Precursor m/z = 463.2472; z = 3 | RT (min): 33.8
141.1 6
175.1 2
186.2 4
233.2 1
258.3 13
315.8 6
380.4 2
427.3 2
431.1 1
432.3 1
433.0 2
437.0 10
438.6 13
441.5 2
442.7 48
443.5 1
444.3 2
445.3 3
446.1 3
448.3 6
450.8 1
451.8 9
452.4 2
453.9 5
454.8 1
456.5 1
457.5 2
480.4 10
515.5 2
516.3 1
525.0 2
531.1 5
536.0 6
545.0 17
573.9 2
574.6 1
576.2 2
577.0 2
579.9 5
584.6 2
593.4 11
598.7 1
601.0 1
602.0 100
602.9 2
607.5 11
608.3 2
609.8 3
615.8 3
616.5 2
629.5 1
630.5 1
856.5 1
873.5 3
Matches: {"(+57.02)-KNESLEDALRR": "moderate", "K(+57.02)NESLEDALRR": "very low"}
Protein match: Small ribosomal subunit protein bS21 (rpsU, A6QHB8) | Species: Staphylococcus aureus | Measured neutral mass: 1386.720 Da
Fragment annotation for the first candidate:
* 515.5 = y4
* 258.3 = y4^2
* 437.0 = y7^2 +LED
* 480.4 = y8^2 +S
* 545.0 = y9^2 +E
* 602.0 = y10^2 +N
* 186.2 = b1 +(+57.02)-K
* 873.5 = b7
* 607.5 = b10^2 +ALR

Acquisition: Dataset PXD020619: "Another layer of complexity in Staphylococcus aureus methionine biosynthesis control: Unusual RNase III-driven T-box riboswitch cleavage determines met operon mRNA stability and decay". The biological material was derived from Staphylococcus aureus subsp. aureus str. Newman. Sample details: strain: Newman; material: cells; medium: chemically defined medium without methionine; treatment: methionine addition after methionine deprivation; dose: 10 mM methionine; time: 60 min after methionine addition; method: Orbitrap Elite, label-free. For digestion, trypsin was used. Fragmentation = CID. Fragment masses are of low resolution, good to about 0.5 m/z.